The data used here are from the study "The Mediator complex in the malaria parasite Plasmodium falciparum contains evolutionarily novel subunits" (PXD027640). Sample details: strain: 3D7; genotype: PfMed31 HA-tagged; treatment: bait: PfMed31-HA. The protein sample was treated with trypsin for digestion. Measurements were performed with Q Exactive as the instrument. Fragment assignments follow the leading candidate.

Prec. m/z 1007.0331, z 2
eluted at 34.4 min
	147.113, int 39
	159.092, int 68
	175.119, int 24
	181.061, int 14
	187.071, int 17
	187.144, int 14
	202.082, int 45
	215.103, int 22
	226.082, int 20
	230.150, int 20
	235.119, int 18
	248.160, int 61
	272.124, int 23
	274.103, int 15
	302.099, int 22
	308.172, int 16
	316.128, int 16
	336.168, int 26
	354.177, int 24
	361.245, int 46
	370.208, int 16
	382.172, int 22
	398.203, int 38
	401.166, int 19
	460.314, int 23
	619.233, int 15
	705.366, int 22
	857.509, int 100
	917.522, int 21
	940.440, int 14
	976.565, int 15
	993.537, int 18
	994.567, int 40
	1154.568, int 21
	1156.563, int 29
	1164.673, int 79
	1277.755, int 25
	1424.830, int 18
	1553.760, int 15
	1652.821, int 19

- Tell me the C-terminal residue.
  The residue is lysine (K).

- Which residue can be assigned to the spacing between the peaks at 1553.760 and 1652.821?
  The peaks are 99.061 apart, matching valine (V) with residue mass 99.068.

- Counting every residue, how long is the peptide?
  Number of residues: 19.

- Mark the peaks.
  147.11 is y1, 248.16 is y2, 361.25 is y3, 460.31 is y4, 857.51 is y8, 994.57 is y9, 1164.67 is y11, 1277.76 is y12, 1424.83 is y13, 215.10 is b2, 272.12 is b3, 401.17 is b4, 1156.56 is b11, 1553.76 is b15, 1652.82 is b16, 230.15 is y2-18, 976.57 is y9-18, 187.07 is int(GE), 202.08 is int(SN), 235.12 is int(HP), 274.10 is int(GES), 302.10 is int(N[Deamidated]GE), 308.17 is int(GIH), 398.20 is int(PSNV)

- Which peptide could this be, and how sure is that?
  - VN[Deamidated]GESTFIGIHPSNVVLTK | secure, 98%